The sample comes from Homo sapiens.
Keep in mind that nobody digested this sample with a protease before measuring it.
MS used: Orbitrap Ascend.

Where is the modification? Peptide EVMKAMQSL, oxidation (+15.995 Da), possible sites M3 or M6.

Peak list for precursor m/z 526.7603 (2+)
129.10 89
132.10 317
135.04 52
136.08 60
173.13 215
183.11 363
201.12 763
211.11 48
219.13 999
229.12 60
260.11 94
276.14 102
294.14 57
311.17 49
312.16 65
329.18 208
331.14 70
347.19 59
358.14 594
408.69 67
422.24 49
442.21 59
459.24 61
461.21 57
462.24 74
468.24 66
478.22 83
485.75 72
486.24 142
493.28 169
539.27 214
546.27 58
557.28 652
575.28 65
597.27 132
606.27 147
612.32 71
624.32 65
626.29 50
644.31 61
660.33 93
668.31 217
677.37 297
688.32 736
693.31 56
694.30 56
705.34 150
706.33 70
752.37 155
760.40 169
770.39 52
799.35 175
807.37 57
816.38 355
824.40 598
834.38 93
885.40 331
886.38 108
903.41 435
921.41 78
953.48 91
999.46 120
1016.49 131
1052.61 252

The site turns out to be M3: EVM(+15.99)KAMQSL. ion(s): b(5) at 575.28 and y(6) at 677.37 | fits: M3 | does not fit: M6.

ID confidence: near certain
Assignments: 132.10: y(1) | 201.12: a(2) | 211.11: b(2)-H2O | 219.13: y(2) | 229.12: b(2) | 260.11: internal-MQ | 276.14: internal-M(+15.99)K | 312.16: b(3)-CH4SO | 329.18: y(3)-H2O | 331.14: internal-AMQ | 347.19: y(3) | 358.14: b(3)-H2O | 408.69: b(7)-H2O++ | 459.24: internal-KAMQ | 462.24: y(8)++ | 486.24: b(4)-H2O | 557.28: b(5)-H2O | 575.28: b(5) | 660.33: y(6)-NH3 | 677.37: y(6) | 688.32: b(6)-H2O | 706.33: b(6) | 760.40: y(7)-CH4SO | 770.39: b(7)-CH4SO | 807.37: y(7)-NH3 | 816.38: b(7)-H2O | 824.40: y(7) | 834.38: b(7) | 903.41: b(8)-H2O | 921.41: b(8)